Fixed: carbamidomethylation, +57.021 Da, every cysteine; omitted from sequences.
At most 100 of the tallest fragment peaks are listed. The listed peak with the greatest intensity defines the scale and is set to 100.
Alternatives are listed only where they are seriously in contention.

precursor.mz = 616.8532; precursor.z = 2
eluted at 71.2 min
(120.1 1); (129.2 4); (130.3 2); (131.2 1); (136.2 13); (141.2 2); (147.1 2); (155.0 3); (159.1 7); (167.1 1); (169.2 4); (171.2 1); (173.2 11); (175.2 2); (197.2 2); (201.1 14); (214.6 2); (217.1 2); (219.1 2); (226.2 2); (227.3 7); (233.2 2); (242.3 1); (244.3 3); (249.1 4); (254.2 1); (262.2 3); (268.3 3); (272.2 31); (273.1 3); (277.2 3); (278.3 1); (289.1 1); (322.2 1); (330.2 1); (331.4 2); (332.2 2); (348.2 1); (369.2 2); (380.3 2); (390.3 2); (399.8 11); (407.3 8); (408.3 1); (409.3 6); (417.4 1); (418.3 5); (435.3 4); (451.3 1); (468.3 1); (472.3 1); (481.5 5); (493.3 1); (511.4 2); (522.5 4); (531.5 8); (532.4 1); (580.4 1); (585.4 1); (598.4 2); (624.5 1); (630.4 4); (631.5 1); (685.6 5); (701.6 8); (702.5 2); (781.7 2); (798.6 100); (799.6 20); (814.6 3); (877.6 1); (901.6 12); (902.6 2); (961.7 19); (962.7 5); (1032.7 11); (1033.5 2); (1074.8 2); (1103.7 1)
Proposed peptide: TGLYPAVISGVR
Probability correct: 99%
PTMs: none | Formula: C56H93N15O16 | Calculated mass: 1231.6925 Da | Error: -0.5 ppm | Backbone bonds with an ion: 9 of 11 | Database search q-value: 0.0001 | Protein: Exopolyphosphatase (DR_A0185, Q9RYW9) | Protein's organism: Deinococcus radiodurans | Measured neutral mass: 1231.692 Da | Residues whose order the peaks leave open: T1-G2, G10-V11
Peak assignments: 136.2: Y immonium | 159.1: b2 | 175.2: y1 | 244.3: a3 | 272.2: b3 | 331.4: y3 | 399.8: y8++ | 407.3: a4 | 418.3: y4 | 435.3: b4 | 481.5: y9++ | 531.5: y5 | 630.4: y6 | 631.5: y6 iso1 | 701.6: y7 | 702.5: b7 | 798.6: y8 | 799.6: y8 iso1 | 961.7: y9 | 962.7: y9 iso1 | 1074.8: y10

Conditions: Protease used: trypsin. Fragmentation by HCD. Expect fragment mass errors of up to 0.5 m/z.